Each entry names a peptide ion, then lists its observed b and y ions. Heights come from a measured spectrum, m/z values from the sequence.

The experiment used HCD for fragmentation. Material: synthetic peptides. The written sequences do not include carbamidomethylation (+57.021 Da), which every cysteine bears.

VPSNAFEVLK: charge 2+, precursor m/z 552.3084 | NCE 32
147.113 9 y1
197.128 7 b2
260.197 7 y2
284.160 1 b3
359.265 5 y3
398.203 1 b4
410.732 1 y7(2+)
454.248 1 y8(2+)
469.241 1 b5
488.308 4 y4
502.774 100 y9(2+)
616.309 1 b6
635.376 8 y5
706.413 8 y6
745.352 8 b7
820.456 16 y7
844.420 2 b8
907.488 38 y8
957.504 1 b9
1004.541 13 y9

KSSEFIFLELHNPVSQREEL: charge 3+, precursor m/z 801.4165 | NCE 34
132.102 2 y1
216.134 9 b2
303.166 2 b3
420.219 2 b7(2+)
432.209 5 b4
479.254 5 y8(2+)
536.275 5 y9(2+)
541.282 2 b9(2+)
546.288 6 y4
579.277 7 b5
604.805 10 y10(2+)
661.347 5 y11(2+)
666.353 10 b11(2+)
674.347 8 y5
692.361 13 b6
723.375 13 b12(2+)
725.868 3 y12(2+)
761.379 23 y6
782.410 2 y13(2+)
821.435 4 b14(2+)
839.430 10 b7
855.944 4 y14(2+)
860.447 6 y7
912.486 5 y15(2+)
952.514 7 b8
957.500 100 y8
986.020 3 y16(2+)
1050.542 1 y17(2+)
1071.543 38 y9
1071.553 38 b18(2+)
1081.556 12 b9
1094.058 4 y18(2+)
1137.574 4 y19(2+)
1194.641 10 b10
1208.602 12 y10
1321.686 4 y11
1450.729 3 y12

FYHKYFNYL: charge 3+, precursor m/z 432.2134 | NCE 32
132.102 100 y1
295.165 11 y2
311.139 18 b2
370.182 3 b5(2+)
443.716 4 b6(2+)
448.198 75 b3
500.737 11 b7(2+)
574.282 6 y8(2+)
576.293 18 b4
739.356 22 b5
886.425 14 b6
1000.468 11 b7

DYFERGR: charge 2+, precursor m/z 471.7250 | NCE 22
175.119 1 y1
232.140 1 y2
279.098 4 b2
332.680 3 y5(2+)
388.242 3 y3
414.212 100 y6(2+)
426.166 1 b3
555.209 1 b4
664.353 1 y5
711.310 1 b5
768.331 1 b6

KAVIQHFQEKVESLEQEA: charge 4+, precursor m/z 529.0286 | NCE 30
200.139 11 b2
219.098 15 y2
299.208 10 b3
339.208 17 b6(2+)
347.156 3 y3
412.292 13 b4
412.742 14 b7(2+)
476.772 12 b8(2+)
479.933 10 b12(3+)
508.944 34 b13(3+)
541.293 35 b9(2+)
546.638 56 b14(3+)
589.653 100 b15(3+)
605.341 18 b10(2+)
632.339 66 b16(3+)
654.875 27 b11(2+)
675.353 9 b17(3+)
677.409 25 b6
719.396 42 b12(2+)
762.912 23 b13(2+)
819.454 39 b14(2+)
824.478 9 b7
883.975 54 b15(2+)
948.005 11 b16(2+)
952.536 7 b8
1081.579 9 b9

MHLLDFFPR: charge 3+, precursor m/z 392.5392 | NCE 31
175.119 60 y1
269.107 35 b2
272.172 100 y2
382.191 35 b3
419.240 16 y3
566.309 15 y4
610.302 12 b5

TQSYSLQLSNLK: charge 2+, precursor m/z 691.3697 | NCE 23
147.113 6 y1
230.114 100 b2
260.197 5 y2
317.146 22 b3
374.240 8 y3
461.272 19 y4
480.209 6 b4
533.301 1 y9(2+)
567.241 4 b5
574.356 15 y5
576.817 2 y10(2+)
640.846 7 y11(2+)
680.325 3 b6
702.414 19 y6
808.384 3 b7
815.499 13 y7
902.531 35 y8
921.468 4 b8
1008.500 2 b9
1065.594 21 y9
1122.543 1 b10
1152.626 96 y10
1235.627 2 b11

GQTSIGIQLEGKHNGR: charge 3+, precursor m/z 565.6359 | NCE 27
175.119 5 y1
186.087 27 b2
287.135 6 b3
346.183 2 y3
374.167 1 b4
399.204 1 y7(2+)
455.746 2 y8(2+)
483.242 5 y4
519.776 6 y9(2+)
544.273 3 b6
576.318 6 y10(2+)
604.828 61 y11(2+)
606.833 1 b12(2+)
611.337 2 y5
661.370 21 y12(2+)
668.359 6 y6
704.886 46 y13(2+)
755.410 100 y14(2+)
797.401 4 y7
910.485 3 y8
1038.544 4 y9